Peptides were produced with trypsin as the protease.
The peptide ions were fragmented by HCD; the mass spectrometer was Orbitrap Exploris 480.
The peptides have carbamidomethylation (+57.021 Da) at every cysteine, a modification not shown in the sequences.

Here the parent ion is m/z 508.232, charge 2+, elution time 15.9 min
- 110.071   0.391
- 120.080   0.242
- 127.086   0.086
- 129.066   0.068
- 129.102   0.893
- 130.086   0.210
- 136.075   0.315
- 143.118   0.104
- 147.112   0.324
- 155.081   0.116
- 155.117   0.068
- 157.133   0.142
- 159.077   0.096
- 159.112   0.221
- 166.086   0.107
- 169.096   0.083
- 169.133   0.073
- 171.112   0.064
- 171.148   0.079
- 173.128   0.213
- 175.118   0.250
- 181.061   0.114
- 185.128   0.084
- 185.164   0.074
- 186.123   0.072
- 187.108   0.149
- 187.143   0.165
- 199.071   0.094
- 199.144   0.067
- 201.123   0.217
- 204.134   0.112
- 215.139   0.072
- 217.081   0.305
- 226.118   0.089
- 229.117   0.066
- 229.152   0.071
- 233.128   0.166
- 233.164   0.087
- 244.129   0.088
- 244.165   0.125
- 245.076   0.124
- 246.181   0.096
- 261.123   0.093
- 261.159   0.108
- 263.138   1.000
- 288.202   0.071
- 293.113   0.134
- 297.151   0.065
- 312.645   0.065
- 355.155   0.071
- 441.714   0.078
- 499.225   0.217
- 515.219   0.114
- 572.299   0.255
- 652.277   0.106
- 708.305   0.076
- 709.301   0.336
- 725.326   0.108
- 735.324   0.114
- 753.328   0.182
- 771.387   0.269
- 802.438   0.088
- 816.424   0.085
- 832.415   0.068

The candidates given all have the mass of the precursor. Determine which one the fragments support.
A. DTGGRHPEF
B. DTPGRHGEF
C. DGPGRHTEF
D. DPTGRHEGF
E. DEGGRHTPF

Answer: E
Series b and y, matched ions: 3 for A, 2 for B, 1 for C, 1 for D and 7 for E.

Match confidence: 0.98
Assigned peaks:
110.071  immonium H
120.080  immonium F
166.086  y1
217.081  a2
245.076  b2
263.138  y2
441.714  y8-H2O^2
499.225  p-H2O^2
515.219  b5
652.277  b6
725.326  a7
753.328  b7
771.387  y7